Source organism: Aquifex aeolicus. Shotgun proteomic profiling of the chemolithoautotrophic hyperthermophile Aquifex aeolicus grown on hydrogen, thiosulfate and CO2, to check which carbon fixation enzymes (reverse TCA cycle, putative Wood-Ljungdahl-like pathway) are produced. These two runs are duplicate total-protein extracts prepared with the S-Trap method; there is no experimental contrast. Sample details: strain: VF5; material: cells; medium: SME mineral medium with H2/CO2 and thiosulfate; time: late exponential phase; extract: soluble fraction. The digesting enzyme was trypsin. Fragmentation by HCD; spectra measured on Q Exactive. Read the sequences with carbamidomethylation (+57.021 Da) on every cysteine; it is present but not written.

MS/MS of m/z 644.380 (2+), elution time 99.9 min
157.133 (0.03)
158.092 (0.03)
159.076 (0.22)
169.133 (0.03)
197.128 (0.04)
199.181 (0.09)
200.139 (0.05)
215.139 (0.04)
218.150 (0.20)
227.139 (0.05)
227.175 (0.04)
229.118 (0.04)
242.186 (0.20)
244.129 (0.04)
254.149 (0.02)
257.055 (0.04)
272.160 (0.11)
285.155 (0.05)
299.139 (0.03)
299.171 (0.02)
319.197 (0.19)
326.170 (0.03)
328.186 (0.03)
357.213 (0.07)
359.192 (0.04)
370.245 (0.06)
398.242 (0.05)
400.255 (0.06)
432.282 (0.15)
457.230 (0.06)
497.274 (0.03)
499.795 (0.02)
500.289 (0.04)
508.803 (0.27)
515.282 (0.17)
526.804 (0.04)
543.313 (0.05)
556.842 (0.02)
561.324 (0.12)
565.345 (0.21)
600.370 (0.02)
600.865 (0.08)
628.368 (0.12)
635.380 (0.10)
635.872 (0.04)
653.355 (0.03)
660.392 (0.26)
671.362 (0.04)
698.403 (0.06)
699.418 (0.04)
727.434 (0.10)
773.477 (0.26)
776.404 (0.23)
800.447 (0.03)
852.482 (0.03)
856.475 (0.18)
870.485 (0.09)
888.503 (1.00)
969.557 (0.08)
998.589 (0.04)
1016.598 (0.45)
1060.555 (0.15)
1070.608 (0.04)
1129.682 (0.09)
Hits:
  SALKDIVELTAK: secure
Explained intensity: 82%; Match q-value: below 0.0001; From protein: RNA-binding protein KhpA (khpA, O66524); Location: 2-13; Taxon: Aquifex aeolicus; Observed mass: 1286.745 Da; Stretches of unproven order: A11-K12
Interpreted peaks:
  159.076 b2
  197.128 int. LT-18
  200.139 y2-18
  215.139 int. LT
  218.150 y2
  229.118 int. DI
  242.186 int. LK
  244.129 int. KD
  254.149 b3-18
  272.160 b3
  319.197 y3
  328.186 int. DIV
  357.213 int. LKD
  400.255 b4
  432.282 y4
  457.230 int. DIVE
  497.274 b5-18
  499.795 y9-18(2+)
  500.289 y9-17(2+)
  508.803 y9(2+)
  515.282 b5
  526.804 b10-18(2+)
  543.313 y5-18
  561.324 y5
  565.345 y10(2+)
  600.370 a6
  600.865 y11(2+)
  628.368 b6
  635.380 prec-18(2+)
  635.872 prec-17(2+)
  660.392 y6
  727.434 b7
  773.477 y7
  856.475 b8
  870.485 y8-18
  888.503 y8
  969.557 b9
  998.589 y9-18
  1016.598 y9
  1070.608 b10
  1129.682 y10